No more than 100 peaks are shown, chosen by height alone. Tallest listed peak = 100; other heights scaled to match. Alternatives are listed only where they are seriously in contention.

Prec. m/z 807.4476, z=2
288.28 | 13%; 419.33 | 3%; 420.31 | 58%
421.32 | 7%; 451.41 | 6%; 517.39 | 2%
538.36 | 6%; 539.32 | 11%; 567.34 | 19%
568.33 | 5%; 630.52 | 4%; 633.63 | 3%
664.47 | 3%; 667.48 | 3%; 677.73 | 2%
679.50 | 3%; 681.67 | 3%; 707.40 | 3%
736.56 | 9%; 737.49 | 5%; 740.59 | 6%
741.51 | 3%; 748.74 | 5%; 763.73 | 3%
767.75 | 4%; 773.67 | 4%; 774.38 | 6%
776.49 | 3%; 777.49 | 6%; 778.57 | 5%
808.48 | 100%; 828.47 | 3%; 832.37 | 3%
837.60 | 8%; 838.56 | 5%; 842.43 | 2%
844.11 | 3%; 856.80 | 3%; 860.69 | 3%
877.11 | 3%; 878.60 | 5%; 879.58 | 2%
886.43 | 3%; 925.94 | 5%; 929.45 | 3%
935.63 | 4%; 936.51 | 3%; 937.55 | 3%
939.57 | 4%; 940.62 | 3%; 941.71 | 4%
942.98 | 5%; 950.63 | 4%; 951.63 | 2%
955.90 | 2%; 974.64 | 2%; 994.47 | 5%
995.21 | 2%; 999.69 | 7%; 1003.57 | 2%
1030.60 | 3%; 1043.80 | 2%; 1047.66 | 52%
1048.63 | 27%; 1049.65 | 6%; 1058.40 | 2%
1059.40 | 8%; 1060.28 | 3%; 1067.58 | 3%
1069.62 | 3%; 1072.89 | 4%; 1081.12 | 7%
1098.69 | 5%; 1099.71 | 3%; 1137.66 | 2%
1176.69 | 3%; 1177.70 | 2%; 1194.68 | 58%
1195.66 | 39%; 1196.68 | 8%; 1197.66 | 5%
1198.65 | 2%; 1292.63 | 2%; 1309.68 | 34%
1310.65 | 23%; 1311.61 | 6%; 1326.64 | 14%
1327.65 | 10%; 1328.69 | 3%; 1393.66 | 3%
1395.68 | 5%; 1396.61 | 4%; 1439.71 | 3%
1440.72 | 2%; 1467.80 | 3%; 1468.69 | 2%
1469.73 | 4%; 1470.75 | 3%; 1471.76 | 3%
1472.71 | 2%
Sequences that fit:
#1 (+304.21)-DFPLTGYVELR (prob. 0.99)
Modified residues: an iTRAQ 8-plex tag on the N-terminus | Chemical formula: C68[13C]7H116N17[15N]O21 | Theoretical neutral mass: 1612.8768 Da | Explained intensity: 50% | Bond coverage: 8 of 10 | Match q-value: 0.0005 | From protein: NADH dehydrogenase [ubiquinone] iron-sulfur protein 3, mitochondrial (Ndufs3, D3ZG43) | Measured neutral mass: 1612.881 Da | Stretches of unproven order: V8-E9, L10-R11
Annotation:
- 288.28: y2
- 679.50: y5
- 736.56: y6
- 837.60: y7
- 419.33: y7^2
- 950.63: y8
- 1047.66: y9
- 1194.68: y10
- 420.31: b1
- 567.34: b2
- 664.47: b3
- 777.49: b4
- 878.60: b5
- 935.63: b6
- 1098.69: b7
- 1326.64: b9
- 1030.60: y9-NH3
- 1176.69: y10-H2O
- 539.32: a2
- 421.32: b1 iso1
- 568.33: b2 iso1
- 737.49: y6 iso1
- 838.56: y7 iso1
- 879.58: b5 iso1
- 936.51: b6 iso1
- 951.63: y8 iso1
- 1048.63: y9 iso1
- 1099.71: b7 iso1
- 1195.66: y10 iso1
- 1327.65: b9 iso1

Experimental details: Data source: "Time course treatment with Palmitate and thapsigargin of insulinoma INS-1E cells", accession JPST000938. Taxonomy: Rattus rattus. Experimental condition: material: INS-1E insulinoma cells; strain: INS-1E. The proteins had been digested by trypsin. Instrument: LTQ Orbitrap Velos; fragmentation: CID. Low-resolution MS/MS; allow 0.5 m/z on fragment masses.